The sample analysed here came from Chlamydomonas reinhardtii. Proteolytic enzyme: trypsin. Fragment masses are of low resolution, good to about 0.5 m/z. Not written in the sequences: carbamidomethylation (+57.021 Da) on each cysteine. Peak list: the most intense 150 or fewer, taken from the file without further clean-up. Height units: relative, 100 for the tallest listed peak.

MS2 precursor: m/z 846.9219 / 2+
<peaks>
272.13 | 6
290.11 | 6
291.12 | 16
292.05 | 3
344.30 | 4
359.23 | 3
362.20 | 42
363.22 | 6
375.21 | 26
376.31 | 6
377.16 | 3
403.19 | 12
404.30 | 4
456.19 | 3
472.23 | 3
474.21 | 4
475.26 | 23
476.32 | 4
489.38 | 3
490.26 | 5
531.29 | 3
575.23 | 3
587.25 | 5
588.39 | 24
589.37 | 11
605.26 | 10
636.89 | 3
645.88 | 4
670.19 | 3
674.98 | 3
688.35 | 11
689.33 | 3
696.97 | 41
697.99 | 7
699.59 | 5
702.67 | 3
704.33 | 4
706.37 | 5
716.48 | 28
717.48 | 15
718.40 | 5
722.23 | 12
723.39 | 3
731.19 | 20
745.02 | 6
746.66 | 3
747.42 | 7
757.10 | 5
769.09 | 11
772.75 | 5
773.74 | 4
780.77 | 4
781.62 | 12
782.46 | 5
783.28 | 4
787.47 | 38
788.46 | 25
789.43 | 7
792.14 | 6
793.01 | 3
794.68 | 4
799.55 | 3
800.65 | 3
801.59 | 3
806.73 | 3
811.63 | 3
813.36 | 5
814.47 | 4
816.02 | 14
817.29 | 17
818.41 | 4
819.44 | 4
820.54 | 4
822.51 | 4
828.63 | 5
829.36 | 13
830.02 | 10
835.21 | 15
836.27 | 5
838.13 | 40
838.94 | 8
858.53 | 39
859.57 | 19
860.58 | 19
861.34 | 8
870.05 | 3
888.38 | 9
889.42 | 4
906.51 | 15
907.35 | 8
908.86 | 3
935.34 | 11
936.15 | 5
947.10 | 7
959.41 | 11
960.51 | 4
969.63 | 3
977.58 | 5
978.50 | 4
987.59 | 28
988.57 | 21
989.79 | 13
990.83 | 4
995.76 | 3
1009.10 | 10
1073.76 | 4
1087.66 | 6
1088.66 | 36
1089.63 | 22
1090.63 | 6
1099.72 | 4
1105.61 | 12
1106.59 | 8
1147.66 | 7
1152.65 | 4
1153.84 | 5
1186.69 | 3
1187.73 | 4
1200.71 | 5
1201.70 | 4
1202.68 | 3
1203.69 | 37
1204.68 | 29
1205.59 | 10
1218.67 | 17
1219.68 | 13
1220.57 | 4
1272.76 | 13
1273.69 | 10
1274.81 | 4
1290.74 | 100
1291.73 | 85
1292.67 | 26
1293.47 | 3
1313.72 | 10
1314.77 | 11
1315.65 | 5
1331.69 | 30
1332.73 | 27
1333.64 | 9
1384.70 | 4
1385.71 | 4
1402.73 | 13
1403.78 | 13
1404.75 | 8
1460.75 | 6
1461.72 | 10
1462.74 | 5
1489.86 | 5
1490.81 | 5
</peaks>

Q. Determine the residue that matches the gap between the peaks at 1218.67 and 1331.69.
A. The two peaks differ by 113.02; this matches leucine or isoleucine (L/I), residue mass 113.08.

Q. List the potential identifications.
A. MTGISDTEAAQLIASGK [0.99]

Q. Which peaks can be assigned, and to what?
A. 272.13 b3-H2O, 290.11 b3, 291.12 y3, 362.20 y4, 363.22 y4 13C, 375.21 a4, 403.19 b4, 404.30 b4 13C, 472.23 b5-H2O, 475.26 y5, 476.32 y5 13C, 490.26 b5, 587.25 b6-H2O, 588.39 y6, 589.37 y6 13C, 605.26 b6, 688.35 b7-H2O, 706.37 b7, 716.48 y7, 717.48 y7 13C, 731.19 y15²⁺, 781.62 y16²⁺, 787.47 y8, 788.46 y8 13C, 817.29 b8-H2O, 818.41 b8-H2O 13C, 838.13 prec-H2O²⁺, 858.53 y9, 859.57 y9 13C, 888.38 b9-H2O, 889.42 b9-H2O 13C, 906.51 b9, 907.35 b9 13C, 959.41 b10-H2O, 960.51 b10-H2O 13C, 969.63 y10-H2O, 977.58 b10, 978.50 b10 13C, 987.59 y10, 988.57 y10 13C, 1088.66 y11, 1089.63 y11 13C, 1105.61 b11, 1106.59 b11 13C, 1203.69 y12, 1204.68 y12 13C, 1218.67 b12, 1219.68 b12 13C, 1290.74 y13, 1291.73 y13 13C, 1313.72 b13-H2O, 1331.69 b13, 1332.73 b13 13C, 1384.70 b14-H2O, 1402.73 b14, 1403.78 y14, 1404.75 y14 13C, 1460.75 y15, 1461.72 a15, 1489.86 b15